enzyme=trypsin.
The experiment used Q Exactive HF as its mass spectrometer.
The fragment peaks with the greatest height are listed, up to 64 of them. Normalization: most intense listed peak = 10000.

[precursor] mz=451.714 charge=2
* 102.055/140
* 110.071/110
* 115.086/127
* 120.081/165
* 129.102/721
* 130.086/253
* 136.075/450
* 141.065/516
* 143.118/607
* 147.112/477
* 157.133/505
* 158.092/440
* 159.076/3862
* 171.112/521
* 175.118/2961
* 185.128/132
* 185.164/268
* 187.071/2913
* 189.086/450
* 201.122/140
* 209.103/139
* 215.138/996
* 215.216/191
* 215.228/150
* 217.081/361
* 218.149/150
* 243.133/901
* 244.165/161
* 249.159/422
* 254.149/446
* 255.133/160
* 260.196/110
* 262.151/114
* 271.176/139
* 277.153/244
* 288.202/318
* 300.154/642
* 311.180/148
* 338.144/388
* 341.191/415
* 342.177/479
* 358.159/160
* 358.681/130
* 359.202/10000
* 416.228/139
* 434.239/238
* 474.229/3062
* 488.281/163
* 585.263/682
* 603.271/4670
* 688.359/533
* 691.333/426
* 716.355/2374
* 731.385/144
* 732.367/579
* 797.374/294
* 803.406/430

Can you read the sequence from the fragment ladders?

The uncharged mass of the precursor at m/z 451.714 (2+) is 901.413 Da.

The y ladder begins at 19.018 (water plus a proton) and is read from the C-terminus:
y1 175.118: +156.100 = R
y2 262.151: +87.033 = S
y3 359.202: +97.051 = P
y4 474.229: +115.027 = D
y5 603.271: +129.042 = E
y6 716.355: +113.084 = L/I
Subtract the last y ion from the whole peptide (MH+): 186.07 = a gap, perhaps W, or A + D, or E + G

b ions read from the N-terminal end; the starting point is a proton (1.007):
b? 187.071: +186.064 = a gap, perhaps W, or A + D, or E + G
b? 300.154: +113.083 = L/I

Result: [gap 186.064]LEDPSR, incomplete where a mass is shown. Mass does not tell L from I, so L stands for either.

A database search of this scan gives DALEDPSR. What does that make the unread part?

186.064 Da is DA, whose residues add up to 186.064.
The peptide's calculated mass is 901.414 Da.

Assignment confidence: very high, 99%
Annotated peaks: immonium E at 102.055 | int AL-CO at 157.133 | y1-NH3 at 158.092 | a2 at 159.076 | y1 at 175.118 | int AL at 185.128 | b2 at 187.071 | int LE-CO at 215.138 | int LE at 243.133 | y2 at 262.151 | b3 at 300.154 | y3-H2O at 341.191 | y3-NH3 at 342.177 | int LED at 358.159 | y6²⁺ at 358.681 | y3 at 359.202 | y4 at 474.229 | y5-H2O at 585.263 | y5 at 603.271 | y6 at 716.355